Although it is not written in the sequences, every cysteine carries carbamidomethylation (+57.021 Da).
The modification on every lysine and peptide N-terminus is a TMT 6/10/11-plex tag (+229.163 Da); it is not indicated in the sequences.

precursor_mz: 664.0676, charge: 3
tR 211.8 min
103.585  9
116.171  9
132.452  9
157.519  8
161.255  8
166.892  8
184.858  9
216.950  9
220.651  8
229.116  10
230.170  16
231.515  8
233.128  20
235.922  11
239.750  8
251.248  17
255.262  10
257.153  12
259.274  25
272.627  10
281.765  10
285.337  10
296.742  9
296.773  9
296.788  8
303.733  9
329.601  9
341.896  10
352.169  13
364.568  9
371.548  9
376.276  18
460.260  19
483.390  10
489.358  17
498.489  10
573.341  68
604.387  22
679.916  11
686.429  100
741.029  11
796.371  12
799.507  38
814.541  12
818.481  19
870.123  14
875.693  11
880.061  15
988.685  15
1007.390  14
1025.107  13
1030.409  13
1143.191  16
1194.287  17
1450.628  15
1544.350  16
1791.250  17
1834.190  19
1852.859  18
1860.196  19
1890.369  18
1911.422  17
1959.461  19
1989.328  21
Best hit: ETLILPYLDVDLK
Confidence: 0.99
Monoisotopic mass: 1989.1804 Da
Bonds covered: 8 of 12
Precursor neutral mass: 1989.181 Da
Peak labels:
* 230.17 = cleaved tag
* 376.28 = y1
* 460.26 = b2
* 489.36 = y2
* 573.34 = b3
* 604.39 = y3
* 686.43 = b4
* 799.51 = b5
* 818.48 = y5

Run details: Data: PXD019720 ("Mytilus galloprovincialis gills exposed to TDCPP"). Species: Mytilus galloprovincialis. Proteins were cut into peptides with trypsin. Data were collected on LTQ Orbitrap Elite.